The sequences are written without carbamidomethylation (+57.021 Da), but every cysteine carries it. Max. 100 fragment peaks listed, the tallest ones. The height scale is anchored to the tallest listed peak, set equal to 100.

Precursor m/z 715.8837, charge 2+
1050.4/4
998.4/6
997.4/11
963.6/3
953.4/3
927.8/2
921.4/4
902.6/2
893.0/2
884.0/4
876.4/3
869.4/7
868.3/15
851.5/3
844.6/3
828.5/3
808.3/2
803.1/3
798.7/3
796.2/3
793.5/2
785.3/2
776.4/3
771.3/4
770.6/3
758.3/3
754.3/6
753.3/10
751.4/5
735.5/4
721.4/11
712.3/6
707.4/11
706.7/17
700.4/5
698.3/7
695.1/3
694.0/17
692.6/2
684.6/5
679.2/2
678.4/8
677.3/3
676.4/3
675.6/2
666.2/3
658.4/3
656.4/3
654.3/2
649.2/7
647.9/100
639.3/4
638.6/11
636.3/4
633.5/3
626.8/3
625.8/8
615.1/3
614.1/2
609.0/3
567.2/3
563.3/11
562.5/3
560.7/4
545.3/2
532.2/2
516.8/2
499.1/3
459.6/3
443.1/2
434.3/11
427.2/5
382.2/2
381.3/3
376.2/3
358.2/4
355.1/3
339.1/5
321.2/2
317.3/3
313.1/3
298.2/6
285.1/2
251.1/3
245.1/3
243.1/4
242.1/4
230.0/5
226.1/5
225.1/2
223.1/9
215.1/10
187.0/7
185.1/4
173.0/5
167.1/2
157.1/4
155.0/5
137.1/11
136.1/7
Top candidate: TLR[Label:13C(6)15N(4)]EQDDELR[Label:13C(6)15N(4)]K[Label:13C(6)15N(2)]
Estimated confidence: 99%
Alternative assignments: none
Modifications: a heavy SILAC label on R3, a heavy SILAC label on R10 and a heavy SILAC label on K11 | Monoisotopic mass: 1429.7519 Da | Explained intensity: 27% | Bond coverage: 9 of 10 | Protein match: Plakophilin-3 (PKP3, Q9Y446) | Taxon: Homo sapiens | Measured neutral mass: 1429.753 Da | Order not fixed by the main ion series: T1-L2
Annotation:
155.0: y1
321.2: y2
434.3: y3
563.3: y4
678.4: y5
793.5: y6
921.4: y7
1050.4: y8
215.1: b2
381.3: b3
753.3: b6
868.3: b7
997.4: b8
137.1: y1-H2O
545.3: y4-H2O
187.0: a2
706.7: precursor-H2O²⁺
679.2: y5 M+1
754.3: b6 M+1
869.4: b7 M+1
998.4: b8 M+1

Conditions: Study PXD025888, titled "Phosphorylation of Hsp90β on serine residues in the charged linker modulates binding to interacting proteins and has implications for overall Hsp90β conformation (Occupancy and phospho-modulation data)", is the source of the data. Species of origin: Homo sapiens. Acquired on Orbitrap Fusion. Fragment m/z values are accurate only to about 0.5.